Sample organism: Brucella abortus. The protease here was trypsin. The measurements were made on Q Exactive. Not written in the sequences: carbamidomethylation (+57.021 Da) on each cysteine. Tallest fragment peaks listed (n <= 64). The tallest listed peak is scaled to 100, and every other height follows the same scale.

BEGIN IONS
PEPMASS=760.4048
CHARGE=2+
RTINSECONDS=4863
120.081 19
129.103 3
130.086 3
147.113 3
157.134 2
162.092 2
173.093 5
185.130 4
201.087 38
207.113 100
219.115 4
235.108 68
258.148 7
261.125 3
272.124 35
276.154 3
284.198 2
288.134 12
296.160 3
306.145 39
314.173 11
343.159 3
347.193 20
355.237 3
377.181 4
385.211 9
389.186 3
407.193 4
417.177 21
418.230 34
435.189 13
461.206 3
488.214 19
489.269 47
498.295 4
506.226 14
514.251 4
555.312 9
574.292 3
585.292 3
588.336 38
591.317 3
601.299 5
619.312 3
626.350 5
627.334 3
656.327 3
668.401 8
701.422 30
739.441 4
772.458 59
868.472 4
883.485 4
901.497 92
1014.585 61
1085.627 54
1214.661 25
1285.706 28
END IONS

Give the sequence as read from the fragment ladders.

The precursor, m/z 760.4048 with charge state 2+, has neutral mass 1518.795 Da.

Stepping through the y ions from the C-terminus, beginning from water plus a proton (19.018):
y1 147.113: +128.095 = K
y2 276.154: +129.041 = E
y3 347.193: +71.039 = A
y4 418.230: +71.037 = A
y5 489.269: +71.039 = A
y6 588.336: +99.067 = V
y7 701.422: +113.086 = L/I
y8 772.458: +71.036 = A
y9 901.497: +129.039 = E
y10 1014.585: +113.088 = L/I
y11 1085.627: +71.042 = A
y12 1214.661: +129.034 = E
y13 1285.706: +71.045 = A
From the final y ion to the full peptide (MH+): 234.10 = a gap (could be A + Y, or F + S, or H + P, in either order)

b ions in order from the N-terminus, measured from a proton (1.007):
b2 235.108: +234.101 = a gap (could be A + Y, or F + S, or H + P, in either order)
b3 306.145: +71.037 = A
b4 435.189: +129.044 = E
b5 506.226: +71.037 = A
b6 619.312: +113.086 = L/I

Sequence with mass gaps: <gap 234.101>AEALEALVAAAEK. L stands for leucine or isoleucine, which have the same mass.

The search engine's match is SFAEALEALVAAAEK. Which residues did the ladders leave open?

234.101 Da is SF, whose residues add up to 234.100.
Total: 1518.793 Da calculated, 1518.795 Da from the precursor.

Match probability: 0.99
Ion assignments: 207.113 is a2, 901.497 is y9, 235.108 is b2, 1014.585 is y10, 772.458 is y8, 1085.627 is y11, 489.269 is y5, 306.145 is b3, 201.087 is int. AE, 588.336 is y6, 272.124 is int. AEA, 418.230 is y4, 701.422 is y7, 1285.706 is y13, 1214.661 is y12, 417.177 is b4-H2O, 347.193 is y3, 120.081 is F immonium, 488.214 is b5-H2O, 506.226 is b5, 435.189 is b4, 288.134 is b3-H2O, 314.173 is int. EAL, 385.211 is int. AEAL, 258.148 is y2-H2O, 173.093 is int. AE-CO, 601.299 is b6-H2O, 407.193 is a4, 883.485 is y9-H2O, 185.130 is int. AL, 219.115 is int. FA, 129.103 is y1-H2O, 619.312 is b6, 276.154 is y2, 130.086 is y1-NH3, 355.237 is int. ALVA, 147.113 is y1, 343.159 is int. AAAE, 296.160 is int. EAL-H2O, 591.317 is a6, 157.134 is int. AL-CO, 284.198 is int. ALV